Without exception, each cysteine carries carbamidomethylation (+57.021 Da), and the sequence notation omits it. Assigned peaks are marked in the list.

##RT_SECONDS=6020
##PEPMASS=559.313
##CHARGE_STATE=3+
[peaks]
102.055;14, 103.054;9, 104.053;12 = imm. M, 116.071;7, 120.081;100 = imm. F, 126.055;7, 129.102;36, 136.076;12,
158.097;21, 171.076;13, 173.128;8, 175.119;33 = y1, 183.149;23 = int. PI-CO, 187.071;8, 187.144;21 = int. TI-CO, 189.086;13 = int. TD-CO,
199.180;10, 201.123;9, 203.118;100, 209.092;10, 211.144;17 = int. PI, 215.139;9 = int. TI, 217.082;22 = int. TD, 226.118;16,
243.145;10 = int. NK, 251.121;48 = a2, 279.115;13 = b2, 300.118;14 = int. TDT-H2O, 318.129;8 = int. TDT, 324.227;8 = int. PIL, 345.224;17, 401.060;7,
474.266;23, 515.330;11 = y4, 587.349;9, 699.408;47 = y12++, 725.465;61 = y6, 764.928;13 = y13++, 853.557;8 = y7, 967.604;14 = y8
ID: FMTDTINKPILLNR, 99%
Chemical formula: C75H126N20O21S | Calculated mass: 1674.9127 Da | Share of listed intensity explained: 60% | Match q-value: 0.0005 | Neutral mass: 1674.917 Da | Residues the ladder does not order: T3-I6, P9-I10, L11-N13

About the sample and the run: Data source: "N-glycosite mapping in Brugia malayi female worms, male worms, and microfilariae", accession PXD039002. The sample is from Brugia malayi. The sample: material: microfilariae; time: microfilariae; treatment: PNGase F deglycosylation in 18O water; extract: total tryptic peptides (no enrichment). Enzyme: trypsin. Instrument and fragmentation method: Q Exactive, HCD.